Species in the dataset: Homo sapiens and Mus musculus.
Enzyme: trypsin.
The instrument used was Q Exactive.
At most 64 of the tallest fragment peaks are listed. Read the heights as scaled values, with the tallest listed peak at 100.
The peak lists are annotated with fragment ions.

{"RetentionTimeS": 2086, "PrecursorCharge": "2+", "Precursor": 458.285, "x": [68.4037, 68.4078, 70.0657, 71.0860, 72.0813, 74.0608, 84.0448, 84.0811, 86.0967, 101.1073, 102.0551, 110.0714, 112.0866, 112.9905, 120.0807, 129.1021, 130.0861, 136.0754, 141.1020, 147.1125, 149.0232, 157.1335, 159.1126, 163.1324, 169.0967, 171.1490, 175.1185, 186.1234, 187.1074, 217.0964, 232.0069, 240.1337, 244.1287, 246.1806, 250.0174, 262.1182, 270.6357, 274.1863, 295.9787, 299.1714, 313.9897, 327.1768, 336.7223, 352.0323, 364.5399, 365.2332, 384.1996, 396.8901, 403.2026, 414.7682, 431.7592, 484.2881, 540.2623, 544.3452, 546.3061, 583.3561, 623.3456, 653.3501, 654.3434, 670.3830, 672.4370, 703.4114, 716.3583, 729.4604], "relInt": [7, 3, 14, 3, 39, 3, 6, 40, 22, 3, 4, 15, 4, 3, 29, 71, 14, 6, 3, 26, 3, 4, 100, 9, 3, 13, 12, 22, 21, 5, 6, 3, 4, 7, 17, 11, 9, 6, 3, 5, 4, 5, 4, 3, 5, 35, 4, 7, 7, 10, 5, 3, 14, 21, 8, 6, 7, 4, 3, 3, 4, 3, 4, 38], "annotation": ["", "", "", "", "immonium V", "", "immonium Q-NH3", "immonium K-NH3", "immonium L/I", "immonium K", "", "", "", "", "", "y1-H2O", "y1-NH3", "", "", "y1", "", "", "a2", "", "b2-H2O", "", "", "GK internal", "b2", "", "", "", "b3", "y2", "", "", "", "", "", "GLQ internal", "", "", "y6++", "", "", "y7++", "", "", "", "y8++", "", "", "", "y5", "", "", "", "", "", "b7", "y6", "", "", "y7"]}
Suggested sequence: SVGKGLQVK, 99%
Molecular formula: C40H74N12O12
Explained intensity: 63%
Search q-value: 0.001
Protein match: Treacle protein (TCOF1, Q13428)
Protein positions: 717-725
Organism: Homo sapiens
Observed mass: 914.555 Da